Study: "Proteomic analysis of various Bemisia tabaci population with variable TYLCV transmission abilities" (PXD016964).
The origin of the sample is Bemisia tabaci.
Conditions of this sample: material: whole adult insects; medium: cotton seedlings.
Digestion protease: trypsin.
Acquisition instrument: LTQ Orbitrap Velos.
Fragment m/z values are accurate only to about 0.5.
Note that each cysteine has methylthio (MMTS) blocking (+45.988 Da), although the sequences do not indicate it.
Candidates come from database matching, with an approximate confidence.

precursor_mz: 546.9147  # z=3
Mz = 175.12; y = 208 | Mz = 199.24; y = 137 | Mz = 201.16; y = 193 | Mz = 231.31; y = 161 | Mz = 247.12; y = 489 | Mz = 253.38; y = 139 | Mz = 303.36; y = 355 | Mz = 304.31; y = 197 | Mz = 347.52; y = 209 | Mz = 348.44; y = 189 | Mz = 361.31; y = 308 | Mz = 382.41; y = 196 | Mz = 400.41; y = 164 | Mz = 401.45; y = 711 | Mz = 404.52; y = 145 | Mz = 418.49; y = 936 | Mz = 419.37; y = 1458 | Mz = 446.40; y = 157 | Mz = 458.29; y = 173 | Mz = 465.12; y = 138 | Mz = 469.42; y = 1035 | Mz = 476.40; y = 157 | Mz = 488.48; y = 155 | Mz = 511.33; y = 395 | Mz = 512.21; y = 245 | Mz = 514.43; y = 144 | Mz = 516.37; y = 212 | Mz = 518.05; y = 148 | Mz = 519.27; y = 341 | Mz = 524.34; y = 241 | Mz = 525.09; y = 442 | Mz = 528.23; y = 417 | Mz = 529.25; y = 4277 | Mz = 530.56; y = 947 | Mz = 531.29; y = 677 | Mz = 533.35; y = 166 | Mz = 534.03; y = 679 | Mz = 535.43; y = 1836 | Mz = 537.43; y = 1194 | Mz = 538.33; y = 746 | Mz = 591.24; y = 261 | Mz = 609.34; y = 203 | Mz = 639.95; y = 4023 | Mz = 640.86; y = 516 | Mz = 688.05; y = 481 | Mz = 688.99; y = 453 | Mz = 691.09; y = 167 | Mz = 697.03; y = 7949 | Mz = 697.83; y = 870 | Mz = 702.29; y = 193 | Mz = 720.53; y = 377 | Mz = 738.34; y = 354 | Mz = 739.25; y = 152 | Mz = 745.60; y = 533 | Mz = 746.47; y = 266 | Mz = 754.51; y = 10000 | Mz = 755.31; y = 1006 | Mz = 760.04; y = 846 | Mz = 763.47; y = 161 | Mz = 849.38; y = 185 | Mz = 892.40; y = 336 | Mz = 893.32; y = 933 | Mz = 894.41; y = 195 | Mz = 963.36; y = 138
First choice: MDNPDEAKEYGIEK
Probability correct: 0.99
Modified residues: none
Calculated mass: 1637.7243 Da
Backbone bonds with an ion: 7 of 13
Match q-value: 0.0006
Protein: Thioredoxin domain-containing protein (BEMITA_LOCUS10480, A0A9P0F4Q0)
Protein positions: 302-315
Taxon: Bemisia tabaci
Order not shown by the fragments: P4-D5, A7-K8, Y10-K14
Matched peaks:
m/z 754.51: y13++
m/z 697.03: y12++
m/z 639.95: y11++
m/z 469.42: y8++
m/z 534.03: y9++
m/z 247.12: b2
m/z 738.34: y6
m/z 361.31: b3
m/z 609.34: y5
m/z 739.25: y6 isotope